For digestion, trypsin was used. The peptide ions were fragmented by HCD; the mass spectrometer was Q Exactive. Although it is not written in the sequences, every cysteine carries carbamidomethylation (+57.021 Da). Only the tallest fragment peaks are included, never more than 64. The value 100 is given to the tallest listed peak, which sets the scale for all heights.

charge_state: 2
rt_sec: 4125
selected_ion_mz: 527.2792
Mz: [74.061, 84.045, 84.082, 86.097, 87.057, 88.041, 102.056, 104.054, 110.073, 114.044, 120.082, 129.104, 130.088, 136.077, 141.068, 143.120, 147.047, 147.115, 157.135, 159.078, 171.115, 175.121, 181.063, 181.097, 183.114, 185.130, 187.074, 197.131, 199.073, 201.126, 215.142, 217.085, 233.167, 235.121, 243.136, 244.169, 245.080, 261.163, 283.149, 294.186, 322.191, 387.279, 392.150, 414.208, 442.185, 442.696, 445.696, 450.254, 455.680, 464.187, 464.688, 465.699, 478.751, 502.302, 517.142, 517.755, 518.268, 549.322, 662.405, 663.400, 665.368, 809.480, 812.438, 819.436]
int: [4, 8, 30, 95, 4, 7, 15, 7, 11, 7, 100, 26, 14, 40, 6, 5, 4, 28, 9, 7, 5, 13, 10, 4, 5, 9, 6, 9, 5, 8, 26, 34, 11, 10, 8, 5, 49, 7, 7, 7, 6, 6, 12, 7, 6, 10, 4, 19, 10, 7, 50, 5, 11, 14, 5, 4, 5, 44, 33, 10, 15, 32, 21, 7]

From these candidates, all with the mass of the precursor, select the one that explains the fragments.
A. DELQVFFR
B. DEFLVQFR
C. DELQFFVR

Selected: B, DEFLVQFR. The matched b and y ions number 4 for A, 8 for B and 3 for C.

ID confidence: 0.99
Labelled peaks: 120.082 F immonium | 86.097 L/I immonium | 245.080 b2 | 549.322 y4 | 217.085 a2 | 662.405 y5 | 809.480 y6 | 450.254 y3 | 102.056 E immonium | 175.121 y1 | 392.150 b3 | 233.167 internal FL-CO | 84.045 E-H2O immonium | 261.163 internal FL | 88.041 a1 | 322.191 y2 | 518.268 p-H2O++